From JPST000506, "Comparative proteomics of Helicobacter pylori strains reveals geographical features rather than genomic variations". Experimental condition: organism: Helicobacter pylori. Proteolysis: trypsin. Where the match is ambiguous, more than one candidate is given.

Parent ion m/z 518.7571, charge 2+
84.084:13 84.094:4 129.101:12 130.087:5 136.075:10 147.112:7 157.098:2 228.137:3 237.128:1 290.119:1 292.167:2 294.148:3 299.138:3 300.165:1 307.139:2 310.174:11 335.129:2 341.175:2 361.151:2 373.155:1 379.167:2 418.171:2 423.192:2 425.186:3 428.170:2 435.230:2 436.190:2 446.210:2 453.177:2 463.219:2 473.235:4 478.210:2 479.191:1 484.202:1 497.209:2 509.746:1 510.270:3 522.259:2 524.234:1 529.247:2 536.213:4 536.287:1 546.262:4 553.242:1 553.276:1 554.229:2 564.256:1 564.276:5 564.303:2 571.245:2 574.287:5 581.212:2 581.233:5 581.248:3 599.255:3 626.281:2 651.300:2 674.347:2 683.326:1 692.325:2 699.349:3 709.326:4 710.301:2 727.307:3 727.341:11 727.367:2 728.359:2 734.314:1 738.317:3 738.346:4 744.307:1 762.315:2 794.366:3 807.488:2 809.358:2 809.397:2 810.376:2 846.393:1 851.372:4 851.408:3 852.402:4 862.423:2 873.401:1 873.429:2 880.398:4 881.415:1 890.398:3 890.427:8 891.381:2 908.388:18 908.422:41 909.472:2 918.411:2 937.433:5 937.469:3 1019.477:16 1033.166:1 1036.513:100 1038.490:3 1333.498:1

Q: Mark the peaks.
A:
parent	1036.513
y8	908.422
y1-H2O	129.101
y2	310.174
b7	727.341
imm. Y	136.075
y1	147.112
y1-NH3	130.087
b6	564.276
y4	574.287
y3	473.235
b7-H2O	709.326
b6-H2O	546.262
a7	699.349
y7	851.408
b8	890.398
y6	794.366
y2-H2O	292.167
b7-NH3	710.301
b5-NH3	446.210
y8-NH3	891.381
parent-H2O++	509.746
b4	300.165

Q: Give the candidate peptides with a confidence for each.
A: KGGGYTYYK
Probability: 0.99

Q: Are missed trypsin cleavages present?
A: Cleavage was missed after K1, for a total of 1.

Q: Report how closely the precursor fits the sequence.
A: The computed m/z is 518.7585; the error is therefore -2.8 ppm.

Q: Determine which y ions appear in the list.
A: y1, y2, y3, y4, y6, y7 and y8.

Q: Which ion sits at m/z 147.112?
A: You are looking at y1 at m/z 147.112, which corresponds to the last residue (K), charge 1+.